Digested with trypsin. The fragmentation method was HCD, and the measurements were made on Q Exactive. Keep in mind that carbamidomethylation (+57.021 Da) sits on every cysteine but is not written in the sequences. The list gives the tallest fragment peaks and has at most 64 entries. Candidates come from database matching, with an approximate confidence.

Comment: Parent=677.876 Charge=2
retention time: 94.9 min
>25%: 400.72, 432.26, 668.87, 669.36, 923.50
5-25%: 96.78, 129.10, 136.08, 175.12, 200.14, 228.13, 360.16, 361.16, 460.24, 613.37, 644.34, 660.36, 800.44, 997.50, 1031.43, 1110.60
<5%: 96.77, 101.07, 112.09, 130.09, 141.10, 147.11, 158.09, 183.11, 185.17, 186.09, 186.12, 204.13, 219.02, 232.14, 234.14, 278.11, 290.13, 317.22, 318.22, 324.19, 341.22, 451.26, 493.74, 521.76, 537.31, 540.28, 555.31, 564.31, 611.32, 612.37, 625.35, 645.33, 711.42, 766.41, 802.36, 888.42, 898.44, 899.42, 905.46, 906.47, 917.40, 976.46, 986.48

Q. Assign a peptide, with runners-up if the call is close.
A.
1) QVLVDRPDLSGR (prob. 99%)

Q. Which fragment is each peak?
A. 175.12 y(1), 232.14 y(2), 432.26 y(4), 644.34 y(6), 800.44 y(7), 400.72 y(7)++, 564.31 y(10)++, 228.13 b(2), 341.22 b(3), 555.31 b(5), 711.42 b(6), 923.50 b(8), 158.09 y(1)-NH3, 898.44 y(8)-NH3, 997.50 y(9)-NH3, 1110.60 y(10)-NH3, 324.19 b(3)-NH3, 537.31 b(5)-H2O, 906.47 b(8)-NH3, 101.07 a(1), 200.14 a(2), 668.87 p-H2O++, 669.36 p-NH3++, 112.09 imm(R-NH3)

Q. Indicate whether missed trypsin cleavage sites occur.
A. No.

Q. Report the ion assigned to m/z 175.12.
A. The peak at m/z 175.12 belongs to y(1), i.e. the last residue (R), charge 1+.